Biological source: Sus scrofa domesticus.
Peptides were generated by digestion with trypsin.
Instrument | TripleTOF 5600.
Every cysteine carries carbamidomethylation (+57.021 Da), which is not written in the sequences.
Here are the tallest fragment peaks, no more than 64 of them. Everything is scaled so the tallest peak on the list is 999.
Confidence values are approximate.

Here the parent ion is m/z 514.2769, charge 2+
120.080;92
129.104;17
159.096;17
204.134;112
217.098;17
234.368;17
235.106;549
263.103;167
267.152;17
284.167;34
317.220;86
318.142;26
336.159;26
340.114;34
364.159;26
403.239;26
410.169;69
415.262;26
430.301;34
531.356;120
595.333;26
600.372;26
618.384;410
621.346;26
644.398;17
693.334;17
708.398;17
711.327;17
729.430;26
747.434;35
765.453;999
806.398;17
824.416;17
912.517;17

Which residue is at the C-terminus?
K (lysine).

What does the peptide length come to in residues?
Its length is 9 residues.

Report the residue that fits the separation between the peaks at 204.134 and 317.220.
Difference 113.086, in line with leucine or isoleucine (L/I) (residue mass 113.084).

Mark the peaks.
120.080 is imm. F, 204.134 is y2, 235.106 is a2, 263.103 is b2, 317.220 is y3, 410.169 is b3, 430.301 is y4, 531.356 is y5, 600.372 is y6-H2O, 618.384 is y6, 693.334 is b6-H2O, 711.327 is b6, 747.434 is y7-H2O, 765.453 is y7, 806.398 is b7-H2O, 824.416 is b7, 912.517 is y8

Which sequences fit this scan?
DFFSTILGK (99%)

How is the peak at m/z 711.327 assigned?
The peak at m/z 711.327 is assigned to b6, which represents the first 6 residues (DFFSTI), charge 1+.